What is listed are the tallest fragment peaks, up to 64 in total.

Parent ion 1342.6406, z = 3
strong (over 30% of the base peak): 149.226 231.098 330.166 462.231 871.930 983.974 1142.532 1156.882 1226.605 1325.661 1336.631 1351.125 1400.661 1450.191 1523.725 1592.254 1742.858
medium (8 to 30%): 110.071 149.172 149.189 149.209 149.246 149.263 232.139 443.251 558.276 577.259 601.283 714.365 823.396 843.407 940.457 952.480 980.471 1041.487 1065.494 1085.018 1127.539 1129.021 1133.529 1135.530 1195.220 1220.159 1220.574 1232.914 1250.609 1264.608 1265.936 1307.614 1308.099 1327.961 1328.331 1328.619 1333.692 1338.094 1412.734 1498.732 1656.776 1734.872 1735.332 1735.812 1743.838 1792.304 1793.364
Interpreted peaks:
110.071	imm H
231.098	b2
232.139	y2
330.166	b3
443.251	b4
462.231	y4
558.276	b5
577.259	y5
714.365	b7
823.396	y7
843.407	b8
871.930	y15(2+)
940.457	y16(2+)
952.480	a9
980.471	b9
983.974	y17(2+)
1041.487	y18(2+)
1065.494	y9
1085.018	y19(2+)
1127.539	b10
1133.529	b21-18(2+)
1135.530	y20(2+)
1142.532	b21(2+)
1220.574	y22(2+)
1226.605	b11
1232.914	y33(3+)
1250.609	y11
1264.608	b23(2+)
1265.936	y34(3+)
1307.614	y23(2+)
1325.661	b12
1336.631	precursor-18(3+)
1351.125	y24(2+)
1400.661	y25(2+)
1450.191	y26(2+)
1498.732	y13
1523.725	y27(2+)
1592.254	y28(2+)
1656.776	y29(2+)
1742.858	y15
Call: TEVIDGVEHFVVSC[+71.0371]GITSDSHPFFTGKNQFVDTEGR - 90%
Chemical formula: C177H265N47O59S
Precursor mass error: +2.4 ppm
Explained intensity: 72%
Bond coverage: 25 of 35
Taxon: Akkermansia muciniphila
Measured neutral mass: 4024.900 Da

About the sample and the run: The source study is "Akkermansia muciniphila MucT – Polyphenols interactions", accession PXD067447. The analysed material came from Akkermansia muciniphila ATCC BAA-835. Conditions of this sample: strain: MucT (ATCC BAA-835); material: cells; medium: basal medium; treatment: vehicle control; time: 12 h. Proteins were subjected to digestion with trypsin. Acquisition details: instrument Orbitrap Exploris 480, fragmentation HCD.